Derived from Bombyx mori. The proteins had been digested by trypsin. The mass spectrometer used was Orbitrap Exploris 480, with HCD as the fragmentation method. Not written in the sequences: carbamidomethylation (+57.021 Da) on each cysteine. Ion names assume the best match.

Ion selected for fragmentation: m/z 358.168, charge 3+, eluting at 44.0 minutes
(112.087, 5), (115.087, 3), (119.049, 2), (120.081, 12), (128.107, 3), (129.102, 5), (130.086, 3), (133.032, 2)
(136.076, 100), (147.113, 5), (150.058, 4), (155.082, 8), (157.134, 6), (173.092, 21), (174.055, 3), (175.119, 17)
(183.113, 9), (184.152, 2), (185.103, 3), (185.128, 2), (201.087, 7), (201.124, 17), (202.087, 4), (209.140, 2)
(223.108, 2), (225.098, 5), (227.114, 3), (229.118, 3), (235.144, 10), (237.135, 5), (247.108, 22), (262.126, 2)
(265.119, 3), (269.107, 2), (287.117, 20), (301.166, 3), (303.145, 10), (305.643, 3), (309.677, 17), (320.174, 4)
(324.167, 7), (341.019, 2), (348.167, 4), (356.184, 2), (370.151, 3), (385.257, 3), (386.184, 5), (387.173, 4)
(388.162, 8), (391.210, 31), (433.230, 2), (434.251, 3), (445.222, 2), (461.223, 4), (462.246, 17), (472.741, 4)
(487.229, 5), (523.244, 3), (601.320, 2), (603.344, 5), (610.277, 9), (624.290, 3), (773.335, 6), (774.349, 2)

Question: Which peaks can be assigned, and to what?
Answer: 136.076 [immonium Y]; 150.058 [y1]; 173.092 [a2]; 201.087 [b2]; 262.126 [y4^2]; 269.107 [y2-H2O]; 287.117 [y2]; 305.643 [y5^2]; 324.167 [internal SHV]; 370.151 [internal YSH-H2O]; 386.184 [y3]; 387.173 [y6^2]; 388.162 [internal YSH]; 461.223 [internal SHVH]; 487.229 [internal VYSH]; 523.244 [y4]; 610.277 [y5]; 773.335 [y6]

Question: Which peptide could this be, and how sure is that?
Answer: AEVYSHVHM
Confidence in the match: 99%